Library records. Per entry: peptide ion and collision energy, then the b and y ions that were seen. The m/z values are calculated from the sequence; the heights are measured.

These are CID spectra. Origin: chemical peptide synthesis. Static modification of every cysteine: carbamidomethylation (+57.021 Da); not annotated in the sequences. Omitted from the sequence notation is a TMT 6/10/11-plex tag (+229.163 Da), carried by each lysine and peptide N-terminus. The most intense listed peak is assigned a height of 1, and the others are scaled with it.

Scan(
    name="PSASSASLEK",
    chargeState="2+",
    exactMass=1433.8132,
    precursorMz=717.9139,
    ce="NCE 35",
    ions=[(376.276, 1.00, "y1"), (414.255, 0.74, "b2"), (475.771, 0.05, "y7++"), (485.292, 0.29, "b3"), (505.318, 0.37, "y2"), (511.290, 0.11, "y8++"), (572.324, 0.45, "b4"), (618.402, 0.42, "y3"), (659.356, 0.47, "b5"), (705.434, 0.61, "y4"), (730.393, 0.21, "b6"), (776.472, 0.32, "y5"), (817.425, 0.37, "b7"), (863.504, 0.42, "y6"), (930.509, 0.32, "b8"), (950.536, 0.66, "y7"), (1021.573, 0.24, "y8"), (1059.552, 0.79, "b9"), (1108.605, 0.16, "y9")]
)

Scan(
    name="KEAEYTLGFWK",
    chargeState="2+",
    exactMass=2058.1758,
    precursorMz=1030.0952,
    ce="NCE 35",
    ions=[(376.276, 0.65, "y1"), (540.310, 0.02, "b5++"), (562.355, 0.77, "y2"), (572.324, 0.03, "y7++"), (587.428, 0.54, "b1"), (590.834, 0.23, "b6++"), (647.376, 0.08, "b7++"), (672.363, 0.01, "y9++"), (675.887, 0.39, "b8++"), (709.423, 0.35, "y3"), (716.471, 0.57, "b2"), (736.885, 0.03, "y10++"), (749.421, 0.10, "b9++"), (766.445, 1.00, "y4"), (787.508, 0.31, "b3"), (842.461, 0.04, "b10++"), (879.529, 0.43, "y5"), (916.550, 0.84, "b4"), (980.577, 0.53, "y6"), (1079.614, 0.39, "b5"), (1143.640, 0.63, "y7"), (1180.661, 0.41, "b6"), (1272.683, 0.27, "y8"), (1293.745, 0.45, "b7"), (1343.720, 0.49, "y9"), (1350.767, 0.38, "b8"), (1472.762, 0.36, "y10"), (1497.835, 0.57, "b9"), (1683.915, 0.26, "b10")]
)

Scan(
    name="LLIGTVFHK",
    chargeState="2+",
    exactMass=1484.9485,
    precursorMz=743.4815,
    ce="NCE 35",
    ions=[(343.254, 0.47, "b1"), (376.276, 0.58, "y1"), (456.338, 0.77, "b2"), (459.274, 0.02, "y6++"), (513.335, 0.47, "y2"), (515.816, 0.04, "y7++"), (555.847, 0.02, "b8++"), (569.422, 0.69, "b3"), (572.358, 0.08, "y8++"), (626.444, 0.23, "b4"), (660.403, 0.61, "y3"), (727.492, 0.28, "b5"), (759.471, 0.19, "y4"), (826.560, 0.37, "b6"), (860.519, 0.22, "y5"), (917.541, 1.00, "y6"), (973.628, 0.36, "b7"), (1030.625, 0.55, "y7"), (1110.687, 0.26, "b8"), (1143.709, 0.42, "y8")]
)

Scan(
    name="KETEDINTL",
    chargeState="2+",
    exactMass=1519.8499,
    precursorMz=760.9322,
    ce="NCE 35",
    ions=[(460.277, 0.04, "y4"), (473.784, 0.09, "b4++"), (531.298, 1.00, "b5++"), (587.428, 0.26, "b1"), (644.861, 0.92, "b7++"), (695.385, 0.39, "b8++"), (704.346, 0.13, "y6"), (716.471, 0.05, "b2"), (817.518, 0.02, "b3"), (946.561, 0.03, "b4"), (1061.588, 0.09, "b5"), (1174.672, 0.09, "b6"), (1288.715, 0.03, "b7")]
)

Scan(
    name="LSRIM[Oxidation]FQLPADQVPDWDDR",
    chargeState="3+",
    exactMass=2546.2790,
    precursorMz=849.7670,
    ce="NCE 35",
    ions=[(290.146, 0.28, "y2"), (515.733, 0.06, "y8++"), (561.321, 0.17, "b7++"), (586.387, 0.28, "b3"), (591.252, 0.50, "y4"), (617.863, 0.22, "b8++"), (657.291, 0.11, "y11++"), (706.279, 0.06, "y5"), (759.421, 1.00, "b11++"), (777.863, 0.06, "y13++"), (803.332, 0.56, "y6"), (823.450, 0.28, "b12++"), (872.984, 0.39, "b13++"), (902.400, 0.11, "y7"), (979.024, 0.56, "b15++"), (1030.459, 0.33, "y8"), (1121.634, 0.06, "b7"), (1129.578, 0.39, "b17++"), (1145.486, 0.06, "y9"), (1187.091, 0.17, "b18++"), (1234.718, 0.17, "b8"), (1313.576, 0.28, "y11")]
)